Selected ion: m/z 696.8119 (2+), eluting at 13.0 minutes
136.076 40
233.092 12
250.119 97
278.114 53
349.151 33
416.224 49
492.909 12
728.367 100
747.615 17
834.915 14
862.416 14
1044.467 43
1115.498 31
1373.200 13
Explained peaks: y4 416.224 | y7 728.367 | y10 1044.467 | y11 1115.498 | b2 278.114 | b3 349.151 | a2 250.119 | immonium Y 136.076
Candidate: NYASNDPTNPSGR
Match confidence: 85%
Lower-ranked matches: anything else (confidence 15%)
Modified residues: none
Elemental formula: C56H85N19O23
Calculated mass: 1391.6066 Da
Mass error: +1.9 ppm
Share of listed intensity explained: 85%
Bond coverage: 4 of 12
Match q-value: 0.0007
Cleavage: one end was not made by the enzyme
Stretches of unproven order: N1-Y2, S4-D6, P7-N9, P10-R13

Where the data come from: enzyme=trypsin. The instrument in this experiment was Q Exactive HF; ions were fragmented by HCD.